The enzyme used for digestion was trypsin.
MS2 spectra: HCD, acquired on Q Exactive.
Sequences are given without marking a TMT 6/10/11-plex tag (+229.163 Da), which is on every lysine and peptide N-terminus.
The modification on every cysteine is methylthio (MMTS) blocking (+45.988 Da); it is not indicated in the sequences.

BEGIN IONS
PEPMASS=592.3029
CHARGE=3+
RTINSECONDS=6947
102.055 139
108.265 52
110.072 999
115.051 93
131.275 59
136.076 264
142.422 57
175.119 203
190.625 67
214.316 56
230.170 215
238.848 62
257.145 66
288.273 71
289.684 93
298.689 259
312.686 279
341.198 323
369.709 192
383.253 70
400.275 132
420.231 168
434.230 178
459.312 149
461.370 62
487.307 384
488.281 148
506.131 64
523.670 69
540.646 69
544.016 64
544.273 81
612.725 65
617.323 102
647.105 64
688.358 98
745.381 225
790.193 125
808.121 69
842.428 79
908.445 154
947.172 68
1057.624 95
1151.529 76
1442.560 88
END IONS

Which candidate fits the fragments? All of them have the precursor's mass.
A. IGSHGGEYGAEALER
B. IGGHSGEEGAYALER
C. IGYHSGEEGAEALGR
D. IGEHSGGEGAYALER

Answer: A

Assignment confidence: almost certain, 99%
Marked peaks: [(102.055, "immonium E"), (110.072, "immonium H"), (115.051, "int GG"), (136.076, "immonium Y"), (175.119, "y(1)"), (230.170, "cleaved tag"), (312.686, "b(4)^2"), (341.198, "b(5)^2"), (369.709, "b(6)^2"), (400.275, "b(2)"), (434.230, "b(7)^2"), (459.312, "a(3)"), (487.307, "b(3)"), (488.281, "y(4)"), (544.273, "b(9)^2"), (617.323, "y(5)"), (688.358, "y(6)"), (745.381, "y(7)"), (908.445, "y(8)"), (1151.529, "y(11)")]